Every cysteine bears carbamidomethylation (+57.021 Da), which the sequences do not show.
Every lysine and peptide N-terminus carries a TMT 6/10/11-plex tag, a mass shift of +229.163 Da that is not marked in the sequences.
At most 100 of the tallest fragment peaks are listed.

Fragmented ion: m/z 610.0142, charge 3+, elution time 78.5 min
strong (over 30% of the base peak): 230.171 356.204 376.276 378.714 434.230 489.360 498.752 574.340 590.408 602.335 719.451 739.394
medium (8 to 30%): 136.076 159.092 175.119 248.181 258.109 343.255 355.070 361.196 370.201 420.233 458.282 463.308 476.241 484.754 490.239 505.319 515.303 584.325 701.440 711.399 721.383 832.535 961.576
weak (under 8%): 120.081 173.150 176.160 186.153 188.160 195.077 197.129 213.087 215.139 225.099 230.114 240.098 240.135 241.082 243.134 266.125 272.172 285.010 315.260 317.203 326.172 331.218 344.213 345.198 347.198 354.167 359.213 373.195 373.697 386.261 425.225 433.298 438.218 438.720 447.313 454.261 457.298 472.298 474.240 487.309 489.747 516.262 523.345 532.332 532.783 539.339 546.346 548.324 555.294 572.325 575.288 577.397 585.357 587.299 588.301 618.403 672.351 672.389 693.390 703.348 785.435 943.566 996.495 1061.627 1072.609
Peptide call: LDGSHQELETLK
Confidence: 0.99
Could also be: nothing close
Mods: only the fixed ones
Molecular formula: C74[13C]8H136N18[15N]2O26
Intensity explained: 66%
Protein's organism: Mus musculus
Precursor neutral mass: 1827.021 Da
Matched peaks: 376.276 (y1), 489.360 (y2), 590.408 (y3), 719.451 (y4), 832.535 (y5), 961.576 (y6), 343.255 (b1), 458.282 (b2), 515.303 (b3), 602.335 (b4), 739.394 (b5), 370.201 (b5^2+), 434.230 (b6^2+), 996.495 (b7), 498.752 (b7^2+), 555.294 (b8^2+), 701.440 (y4-H2O), 943.566 (y6-H2O), 1072.609 (y7-NH3), 584.325 (b4-H2O), 721.383 (b5-H2O), 361.196 (b5-H2O^2+), 425.225 (b6-H2O^2+), 489.747 (b7-H2O^2+), 490.239 (b7-NH3^2+), 315.260 (a1), 487.309 (a3), 574.340 (a4), 711.399 (a5), 197.129 (TL-H2O internal), 215.139 (TL internal), 225.099 (SH internal), 230.114 (QE-CO internal), 240.098 (QE-H2O internal), 243.134 (EL internal), 258.109 (QE internal), 266.125 (HQ internal), 230.171 (tag ion)

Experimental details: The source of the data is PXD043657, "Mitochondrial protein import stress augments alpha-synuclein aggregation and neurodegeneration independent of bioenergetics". Species: Mus musculus. Proteins were cut into peptides with trypsin. The spectra were recorded on Orbitrap Fusion Lumos.